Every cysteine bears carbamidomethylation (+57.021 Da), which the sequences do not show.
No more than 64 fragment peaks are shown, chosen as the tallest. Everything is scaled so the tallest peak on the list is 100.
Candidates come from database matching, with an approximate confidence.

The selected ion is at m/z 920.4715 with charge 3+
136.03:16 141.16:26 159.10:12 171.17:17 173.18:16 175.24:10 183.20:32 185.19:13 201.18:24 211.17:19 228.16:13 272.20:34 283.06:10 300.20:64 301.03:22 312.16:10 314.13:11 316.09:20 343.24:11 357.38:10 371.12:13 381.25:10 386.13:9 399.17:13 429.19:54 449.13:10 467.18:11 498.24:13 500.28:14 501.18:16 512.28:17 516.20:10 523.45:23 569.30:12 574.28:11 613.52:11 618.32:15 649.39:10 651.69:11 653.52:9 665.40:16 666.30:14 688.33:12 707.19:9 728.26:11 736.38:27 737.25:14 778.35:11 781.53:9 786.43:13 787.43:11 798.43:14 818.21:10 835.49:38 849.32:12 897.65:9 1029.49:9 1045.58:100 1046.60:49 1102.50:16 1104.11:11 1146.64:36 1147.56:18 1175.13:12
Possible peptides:
  LWEVTATDEAVQGNVTPIVSNFNVR: 0.90
Modified residues: none
Molecular formula: C122H191N33O40
Error: +0.0 ppm
Cleavages seen: 8 of 24
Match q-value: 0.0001
Taxon: Mycolicibacterium smegmatis
Order not fixed by the main ion series: L1-W2, V4-V15, P17-I18, N21-V24
Peak labels: 175.24 y1; 649.39 y5; 736.38 y6; 835.49 y7; 1045.58 y9; 1146.64 y10; 300.20 b2; 429.19 b3; 798.43 b15-18^2; 897.65 b17-18^2; 1104.11 b21-18^2; 272.20 a2; 500.28 a4; 523.45 y9^2 or b9^2; 159.10 immonium W; 737.25 y6 iso1; 1046.60 y9 iso1; 1147.56 y10 iso1

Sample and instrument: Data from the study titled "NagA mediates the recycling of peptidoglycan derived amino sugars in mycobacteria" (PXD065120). Sample origin: Mycolicibacterium smegmatis. Sample conditions: material: whole cells; medium: Middlebrook 7H9; time: mid-exponential phase (OD600 0.8); genotype: nagA deletion mutant. Proteolysis was carried out with trypsin. These spectra were measured on Orbitrap Fusion. Expect fragment mass errors of up to 0.5 m/z.